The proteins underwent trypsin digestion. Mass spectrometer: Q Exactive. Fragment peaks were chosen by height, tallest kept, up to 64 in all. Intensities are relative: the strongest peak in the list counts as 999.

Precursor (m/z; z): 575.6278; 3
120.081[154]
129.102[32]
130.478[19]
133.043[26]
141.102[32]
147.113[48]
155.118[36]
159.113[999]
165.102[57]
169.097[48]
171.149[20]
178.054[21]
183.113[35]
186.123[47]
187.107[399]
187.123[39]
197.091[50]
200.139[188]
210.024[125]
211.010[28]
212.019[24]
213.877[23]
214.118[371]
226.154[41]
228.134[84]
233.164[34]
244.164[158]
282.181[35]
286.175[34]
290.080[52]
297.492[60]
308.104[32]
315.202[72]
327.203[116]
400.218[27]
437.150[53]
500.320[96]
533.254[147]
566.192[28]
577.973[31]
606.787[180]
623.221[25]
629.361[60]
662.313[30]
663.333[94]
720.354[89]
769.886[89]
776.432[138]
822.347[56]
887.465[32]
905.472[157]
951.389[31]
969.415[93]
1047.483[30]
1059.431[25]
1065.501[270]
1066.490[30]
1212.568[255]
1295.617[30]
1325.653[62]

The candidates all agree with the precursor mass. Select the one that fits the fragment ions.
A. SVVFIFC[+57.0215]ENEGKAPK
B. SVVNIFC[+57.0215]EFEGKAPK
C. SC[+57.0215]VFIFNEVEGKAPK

SVVNIFC[+57.0215]EFEGKAPK, candidate B. Matched b and y ion counts: 9 for A, 18 for B and 5 for C.

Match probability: 99%
Ions assigned: 120.081 F immonium | 129.102 y1-H2O+ | 133.043 C(cam) immonium | 147.113 y1+ | 159.113 a2+ | 169.097 b2-H2O+ | 186.123 internal GK | 187.107 b2+ | 200.139 internal KA | 214.118 internal VN | 226.154 y2-H2O+ | 228.134 internal NI | 244.164 y2+ | 286.175 b3+ | 290.080 internal C[+57.0215]E | 308.104 internal FC[+57.0215] | 315.202 y3+ | 327.203 internal VNI | 400.218 b4+ | 437.150 internal FC[+57.0215]E | 500.320 y5+ | 533.254 y9++ | 566.192 internal C[+57.0215]EFE | 606.787 y10++ | 629.361 y6+ | 663.333 y11++ | 720.354 y12++ | 769.886 y13++ | 776.432 y7+ | 887.465 y8-H2O+ | 905.472 y8+ | 1047.483 y9-H2O+ | 1065.501 y9+ | 1212.568 y10+ | 1325.653 y11+